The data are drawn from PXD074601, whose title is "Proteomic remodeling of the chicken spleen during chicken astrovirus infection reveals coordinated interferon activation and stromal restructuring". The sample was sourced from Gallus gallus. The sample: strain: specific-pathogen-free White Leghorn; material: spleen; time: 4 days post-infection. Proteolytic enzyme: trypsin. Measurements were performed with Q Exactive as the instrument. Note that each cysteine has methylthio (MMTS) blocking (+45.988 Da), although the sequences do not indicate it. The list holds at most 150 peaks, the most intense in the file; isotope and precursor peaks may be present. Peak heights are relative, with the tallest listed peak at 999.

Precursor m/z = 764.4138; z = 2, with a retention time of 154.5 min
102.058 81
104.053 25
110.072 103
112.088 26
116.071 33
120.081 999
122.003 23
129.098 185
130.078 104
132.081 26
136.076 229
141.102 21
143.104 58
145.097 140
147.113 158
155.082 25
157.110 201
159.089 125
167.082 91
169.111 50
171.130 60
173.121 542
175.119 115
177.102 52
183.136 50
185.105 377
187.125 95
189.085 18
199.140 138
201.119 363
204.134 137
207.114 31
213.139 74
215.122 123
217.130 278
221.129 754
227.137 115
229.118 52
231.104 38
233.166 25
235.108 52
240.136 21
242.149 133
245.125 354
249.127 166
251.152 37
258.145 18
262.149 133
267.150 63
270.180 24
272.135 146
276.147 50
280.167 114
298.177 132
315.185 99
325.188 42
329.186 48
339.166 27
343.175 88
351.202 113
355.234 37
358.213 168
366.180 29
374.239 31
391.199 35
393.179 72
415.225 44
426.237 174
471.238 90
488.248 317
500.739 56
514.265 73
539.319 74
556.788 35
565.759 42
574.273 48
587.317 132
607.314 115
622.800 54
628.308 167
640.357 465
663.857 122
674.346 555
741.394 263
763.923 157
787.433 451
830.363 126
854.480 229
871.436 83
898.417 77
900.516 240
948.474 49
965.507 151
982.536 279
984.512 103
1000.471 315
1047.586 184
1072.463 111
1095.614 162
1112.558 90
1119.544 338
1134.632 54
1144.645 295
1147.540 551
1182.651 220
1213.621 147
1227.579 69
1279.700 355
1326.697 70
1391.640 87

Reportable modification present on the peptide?
No modification to report.

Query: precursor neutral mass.
First m/z − 1.00728, then × 2: 1526.813 Da.

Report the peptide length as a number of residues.
13 amino acid residues.

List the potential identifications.
TFPSIQILNYFGK [confident]

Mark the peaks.
imm F (120.081); imm Y (136.076); y1 (147.113); y2 (204.134); a2 (221.129); b2 (249.127); internal PSI-18 (280.167); internal PSI (298.177); y3 (351.202); internal IQI (355.234); internal LNY (391.199); internal PSIQ (426.237); y4 (514.265); internal PSIQI (539.319); y5 (628.308); y11^2 (640.357); b6 (674.346); y6 (741.394); b7 (787.433); y7 (854.480); b8 (900.516); y8-17 (965.507); y8 (982.536); y9 (1095.614); y10 (1182.651); y11 (1279.700)